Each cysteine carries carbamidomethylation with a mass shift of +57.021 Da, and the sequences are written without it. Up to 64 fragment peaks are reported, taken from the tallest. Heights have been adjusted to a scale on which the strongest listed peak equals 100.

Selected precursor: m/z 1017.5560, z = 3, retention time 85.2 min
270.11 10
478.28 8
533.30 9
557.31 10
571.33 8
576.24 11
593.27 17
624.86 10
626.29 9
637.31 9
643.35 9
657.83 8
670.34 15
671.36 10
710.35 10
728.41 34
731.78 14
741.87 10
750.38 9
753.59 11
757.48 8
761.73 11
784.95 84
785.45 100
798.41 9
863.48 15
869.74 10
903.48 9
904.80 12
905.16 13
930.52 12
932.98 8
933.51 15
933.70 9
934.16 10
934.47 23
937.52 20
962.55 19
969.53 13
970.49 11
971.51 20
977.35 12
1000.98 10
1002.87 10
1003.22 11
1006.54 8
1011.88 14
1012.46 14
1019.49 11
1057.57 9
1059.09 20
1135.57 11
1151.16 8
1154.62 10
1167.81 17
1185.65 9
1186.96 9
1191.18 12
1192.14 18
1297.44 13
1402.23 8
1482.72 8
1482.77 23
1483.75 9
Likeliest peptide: [Delta:H(2)C(2)]-LLSHCLLVTLAAHLPAEFTPAVHASLDK
Probability correct: 30%
Other possibilities: none of these [70%]
Precursor neutral mass: 3049.646 Da
Marked peaks:
533.30	y5
637.31	b5
657.83	y12^2+
670.34	y6
728.41	b13^2+
741.87	y14^2+
750.38	b6
784.95	b14^2+
785.45	b14^2+ iso1
798.41	y15^2+
863.48	b7
933.51	b17^2+
937.52	y9
962.55	b8
1011.88	p-NH3^3+
1057.57	b19^2+
1482.77	y14

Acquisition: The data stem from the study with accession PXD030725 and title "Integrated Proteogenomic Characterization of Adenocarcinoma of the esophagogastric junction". In terms of species, the sample is from Homo sapiens. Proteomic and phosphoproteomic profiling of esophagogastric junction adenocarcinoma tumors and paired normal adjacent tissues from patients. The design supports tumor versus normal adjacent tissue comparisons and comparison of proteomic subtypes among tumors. Recorded for this sample: material: esophagogastric junction tissue. The peptides come from proteins digested with trypsin. Note that the instrument was autoflex.